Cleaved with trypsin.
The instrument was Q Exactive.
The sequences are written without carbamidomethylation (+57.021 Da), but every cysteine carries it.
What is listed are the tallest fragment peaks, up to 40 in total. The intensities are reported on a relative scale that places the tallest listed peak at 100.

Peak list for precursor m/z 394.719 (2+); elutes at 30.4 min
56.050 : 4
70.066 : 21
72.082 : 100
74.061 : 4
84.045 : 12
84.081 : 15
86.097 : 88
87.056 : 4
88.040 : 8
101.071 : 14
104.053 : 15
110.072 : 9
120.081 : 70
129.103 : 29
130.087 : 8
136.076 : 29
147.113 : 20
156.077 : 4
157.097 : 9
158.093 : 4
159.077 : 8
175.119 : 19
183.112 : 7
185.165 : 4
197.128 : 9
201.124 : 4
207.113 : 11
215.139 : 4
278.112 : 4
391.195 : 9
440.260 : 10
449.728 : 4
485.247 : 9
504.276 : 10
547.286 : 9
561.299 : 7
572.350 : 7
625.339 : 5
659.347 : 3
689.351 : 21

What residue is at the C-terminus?
Arginine, written R.

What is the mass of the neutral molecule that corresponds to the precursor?
Subtract 1.00728 from the m/z and multiply the result by 2: 787.423 Da.

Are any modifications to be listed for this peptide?
No modifications to list.

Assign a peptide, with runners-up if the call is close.
1. VGQLTDR (prob. 0.90)

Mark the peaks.
72.082 (imm V) | 74.061 (imm T) | 84.045 (imm Q-17) | 86.097 (imm L/I) | 88.040 (imm D) | 101.071 (imm Q) | 129.103 (a2) | 157.097 (b2) | 158.093 (y1-17) | 175.119 (y1) | 197.128 (internal LT-18) | 215.139 (internal LT) | 391.195 (y3) | 504.276 (y4) | 689.351 (y6)

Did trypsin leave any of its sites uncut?
None were missed.

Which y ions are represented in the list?
y1, y3, y4 and y6.

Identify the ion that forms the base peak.
Peak m/z 72.082 -> imm V: the immonium ion of valine.